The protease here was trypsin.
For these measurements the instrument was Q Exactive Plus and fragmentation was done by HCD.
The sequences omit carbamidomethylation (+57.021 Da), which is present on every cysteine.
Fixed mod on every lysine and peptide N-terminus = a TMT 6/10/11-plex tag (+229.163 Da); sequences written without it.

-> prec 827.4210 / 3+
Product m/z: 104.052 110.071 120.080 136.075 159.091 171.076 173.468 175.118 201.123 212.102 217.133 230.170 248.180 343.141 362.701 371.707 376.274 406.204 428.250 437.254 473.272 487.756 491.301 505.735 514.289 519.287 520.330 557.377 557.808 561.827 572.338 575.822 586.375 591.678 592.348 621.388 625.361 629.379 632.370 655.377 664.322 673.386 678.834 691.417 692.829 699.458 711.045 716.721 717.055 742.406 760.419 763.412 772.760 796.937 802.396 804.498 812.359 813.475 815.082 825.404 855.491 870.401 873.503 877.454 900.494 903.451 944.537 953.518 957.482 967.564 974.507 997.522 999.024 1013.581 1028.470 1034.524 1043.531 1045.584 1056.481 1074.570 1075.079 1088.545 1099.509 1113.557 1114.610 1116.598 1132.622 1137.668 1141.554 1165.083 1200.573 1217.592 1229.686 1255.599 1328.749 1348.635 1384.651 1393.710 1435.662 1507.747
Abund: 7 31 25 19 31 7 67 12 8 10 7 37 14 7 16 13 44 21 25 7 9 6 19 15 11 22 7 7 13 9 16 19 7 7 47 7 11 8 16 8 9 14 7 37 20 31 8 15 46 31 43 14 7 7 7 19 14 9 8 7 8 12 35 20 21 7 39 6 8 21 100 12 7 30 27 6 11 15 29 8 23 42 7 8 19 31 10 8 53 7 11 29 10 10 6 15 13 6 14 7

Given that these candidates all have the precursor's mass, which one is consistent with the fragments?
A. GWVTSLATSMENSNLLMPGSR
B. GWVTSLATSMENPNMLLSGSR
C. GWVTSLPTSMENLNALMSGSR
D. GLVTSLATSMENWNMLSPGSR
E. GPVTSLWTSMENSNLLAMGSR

B. Matching b and y ions: 15 for A, 20 for B, 7 for C, 1 for D and 1 for E.

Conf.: 0.99
Annotation: 104.052 [immonium M]; 159.091 [immonium W]; 175.118 [y1]; 230.170 [tag ion]; 343.141 [internal PNM]; 406.204 [y4]; 473.272 [b2]; 487.756 [y9 2+]; 519.287 [y5]; 572.338 [b3]; 632.370 [y6]; 655.377 [b4-H2O]; 673.386 [b4]; 742.406 [b5-H2O]; 760.419 [b5]; 763.412 [y7]; 855.491 [b6-H2O]; 873.503 [b6]; 877.454 [y8]; 944.537 [b7]; 957.482 [y9-NH3]; 974.507 [y9]; 1045.584 [b8]; 1088.545 [y10]; 1114.610 [b9-H2O]; 1132.622 [b9]; 1200.573 [y11-NH3]; 1217.592 [y11]; 1348.635 [y12]; 1435.662 [y13]